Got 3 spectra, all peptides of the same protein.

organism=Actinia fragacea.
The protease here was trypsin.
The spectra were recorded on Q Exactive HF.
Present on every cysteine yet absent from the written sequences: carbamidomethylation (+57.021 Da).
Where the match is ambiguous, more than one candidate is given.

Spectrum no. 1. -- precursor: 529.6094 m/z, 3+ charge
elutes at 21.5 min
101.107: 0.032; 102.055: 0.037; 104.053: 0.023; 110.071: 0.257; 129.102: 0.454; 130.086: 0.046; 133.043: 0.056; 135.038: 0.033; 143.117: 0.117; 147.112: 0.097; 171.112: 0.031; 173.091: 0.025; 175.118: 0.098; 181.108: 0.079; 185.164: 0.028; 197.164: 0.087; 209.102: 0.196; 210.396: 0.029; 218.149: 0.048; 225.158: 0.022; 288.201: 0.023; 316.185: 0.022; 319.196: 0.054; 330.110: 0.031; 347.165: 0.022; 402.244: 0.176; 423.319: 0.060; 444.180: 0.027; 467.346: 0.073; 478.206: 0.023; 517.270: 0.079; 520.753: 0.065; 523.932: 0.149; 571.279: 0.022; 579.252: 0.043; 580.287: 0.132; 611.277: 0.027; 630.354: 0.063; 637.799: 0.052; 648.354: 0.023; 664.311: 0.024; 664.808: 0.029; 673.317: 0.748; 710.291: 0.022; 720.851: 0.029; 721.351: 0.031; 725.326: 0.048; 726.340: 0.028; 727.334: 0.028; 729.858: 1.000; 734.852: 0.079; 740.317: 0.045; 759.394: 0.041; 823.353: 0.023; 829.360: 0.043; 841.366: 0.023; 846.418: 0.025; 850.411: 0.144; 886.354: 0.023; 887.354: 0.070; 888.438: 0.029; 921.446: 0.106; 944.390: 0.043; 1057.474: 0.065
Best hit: KLADRDEEIDNLR
Estimated confidence: confident
Peaks accounted for:
101.107 → a1
102.055 → E immonium
175.118 → y1
225.158 → b2-NH3
288.201 → y2
402.244 → y3
517.270 → y4
523.932 → p-NH3^3
571.279 → y9-H2O^2
580.287 → y9^2
630.354 → y5
637.799 → y10^2
664.311 → y11-H2O^2
664.808 → y11-NH3^2
673.317 → y11^2
720.851 → y12-H2O^2
721.351 → y12-NH3^2
729.858 → y12^2
759.394 → y6
888.438 → y7

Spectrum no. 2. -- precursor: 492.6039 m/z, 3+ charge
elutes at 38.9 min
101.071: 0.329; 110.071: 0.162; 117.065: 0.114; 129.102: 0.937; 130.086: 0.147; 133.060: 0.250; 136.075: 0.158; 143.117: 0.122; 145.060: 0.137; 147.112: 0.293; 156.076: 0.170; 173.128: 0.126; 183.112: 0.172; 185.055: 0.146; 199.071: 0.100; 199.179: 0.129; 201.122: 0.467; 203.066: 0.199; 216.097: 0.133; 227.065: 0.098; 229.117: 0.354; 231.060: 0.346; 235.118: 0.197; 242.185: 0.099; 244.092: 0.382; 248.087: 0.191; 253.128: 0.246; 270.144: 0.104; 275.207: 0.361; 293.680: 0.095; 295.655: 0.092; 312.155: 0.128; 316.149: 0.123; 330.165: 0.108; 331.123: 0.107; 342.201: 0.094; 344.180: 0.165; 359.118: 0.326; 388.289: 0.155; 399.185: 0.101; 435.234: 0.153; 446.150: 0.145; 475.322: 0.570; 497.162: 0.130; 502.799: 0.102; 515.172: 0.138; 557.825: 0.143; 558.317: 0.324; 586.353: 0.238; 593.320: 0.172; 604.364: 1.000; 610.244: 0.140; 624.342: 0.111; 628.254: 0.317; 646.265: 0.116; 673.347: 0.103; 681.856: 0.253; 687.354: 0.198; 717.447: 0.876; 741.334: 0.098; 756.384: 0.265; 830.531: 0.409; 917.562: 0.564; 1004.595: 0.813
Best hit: IDDQSSLIESLKK
Estimated confidence: confident
Peaks accounted for:
101.071 → Q immonium
129.102 → y1-H2O
130.086 → y1-NH3
147.112 → y1
201.122 → a2
203.066 → int DD-CO
216.097 → int QS
229.117 → b2
231.060 → int DD
242.185 → int LK
244.092 → int DQ
275.207 → y2
293.680 → y5-H2O^2
312.155 → int IES-H2O
316.149 → a3
330.165 → int IES
331.123 → int DQS
359.118 → int DDQ
388.289 → y3
446.150 → int DDQS
475.322 → y4
502.799 → y9^2
557.825 → y10-H2O^2
558.317 → y10-NH3^2
586.353 → y5-H2O
604.364 → y5
624.342 → y11^2
628.254 → b6-H2O
646.265 → b6
673.347 → y12-NH3^2
681.856 → y12^2
717.447 → y6
741.334 → b7-H2O
830.531 → y7
917.562 → y8
1004.595 → y9

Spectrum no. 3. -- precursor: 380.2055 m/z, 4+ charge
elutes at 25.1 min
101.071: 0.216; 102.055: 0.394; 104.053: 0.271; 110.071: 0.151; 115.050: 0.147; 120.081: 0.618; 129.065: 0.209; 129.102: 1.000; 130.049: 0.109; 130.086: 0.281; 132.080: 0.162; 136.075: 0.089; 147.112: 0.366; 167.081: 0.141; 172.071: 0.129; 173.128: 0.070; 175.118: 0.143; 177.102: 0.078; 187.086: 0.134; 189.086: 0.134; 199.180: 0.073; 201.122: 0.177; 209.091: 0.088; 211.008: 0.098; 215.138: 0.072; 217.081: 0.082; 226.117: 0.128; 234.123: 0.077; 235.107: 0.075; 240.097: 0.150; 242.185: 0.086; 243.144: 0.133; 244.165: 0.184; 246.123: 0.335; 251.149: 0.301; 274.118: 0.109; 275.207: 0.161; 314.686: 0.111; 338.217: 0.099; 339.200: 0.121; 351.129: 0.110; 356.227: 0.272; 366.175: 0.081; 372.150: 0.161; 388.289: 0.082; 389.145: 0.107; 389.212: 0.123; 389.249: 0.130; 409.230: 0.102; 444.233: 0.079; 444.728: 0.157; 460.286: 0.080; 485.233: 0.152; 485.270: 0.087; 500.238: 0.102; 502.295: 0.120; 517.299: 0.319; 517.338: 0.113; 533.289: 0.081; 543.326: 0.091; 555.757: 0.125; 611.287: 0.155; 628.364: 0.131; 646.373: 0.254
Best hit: KNLEQQMEELKK
Estimated confidence: confident
Peaks accounted for:
101.071 → Q immonium
102.055 → E immonium
104.053 → M immonium
129.102 → y1-H2O
130.086 → y1-NH3
147.112 → y1
226.117 → b2-NH3
243.144 → b2
275.207 → y2
314.686 → y5-H2O^2
338.217 → b3-H2O
339.200 → b3-NH3
356.227 → b3
388.289 → y3
389.145 → int QME
389.212 → y6^2
444.233 → y7-H2O^2
444.728 → y7-NH3^2
485.233 → int NLEQ
485.270 → b4
517.338 → y4
628.364 → y5-H2O
646.373 → y5

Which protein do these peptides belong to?
Myosin heavy chain, striated muscle-like isoform X1 (LOC116299520, A0A6P8IE54, Actinia tenebrosa).